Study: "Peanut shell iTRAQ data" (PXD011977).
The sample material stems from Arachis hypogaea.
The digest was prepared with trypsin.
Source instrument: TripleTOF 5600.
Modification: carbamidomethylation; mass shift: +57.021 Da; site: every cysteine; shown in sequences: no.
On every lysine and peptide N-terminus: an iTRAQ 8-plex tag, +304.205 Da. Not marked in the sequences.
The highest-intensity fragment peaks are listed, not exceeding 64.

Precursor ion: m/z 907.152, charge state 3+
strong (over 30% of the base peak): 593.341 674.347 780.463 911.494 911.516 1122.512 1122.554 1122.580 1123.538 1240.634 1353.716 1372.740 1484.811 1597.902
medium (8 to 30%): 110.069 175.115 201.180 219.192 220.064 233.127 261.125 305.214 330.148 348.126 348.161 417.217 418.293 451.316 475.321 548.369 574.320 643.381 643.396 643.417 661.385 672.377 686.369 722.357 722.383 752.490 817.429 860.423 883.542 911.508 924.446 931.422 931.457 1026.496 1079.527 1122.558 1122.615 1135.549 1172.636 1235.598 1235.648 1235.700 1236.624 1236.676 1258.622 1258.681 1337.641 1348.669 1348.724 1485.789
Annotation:
* 593.341 = y5
* 722.383 = y6
* 924.446 = y8
* 1122.554 = y10
* 1235.648 = y11
* 1348.724 = y12
* 418.293 = b1
* 475.321 = b2
* 643.417 = b4
* 780.463 = b5
* 911.508 = b6
* 686.369 = b10^2+
* 1484.811 = b11
* 1597.902 = b12
* 1240.634 = b9-H2O
* 1353.716 = b10-H2O
* 574.320 = PYSLL internal
* 110.069 = imm(H)
* 305.214 = tag ion
Suggested sequence: IGPAHMPYSLLLPTSDEGLTFR
Certainty: 0.99
Elemental formula: C117[13C]7H195N30[15N]O35S
Calculated monoisotopic mass: 2718.4358 Da
Neutral mass: 2718.434 Da
Order taken from the database: P3-A4, P7-L10, P13-T14, S15-D16, G18-R22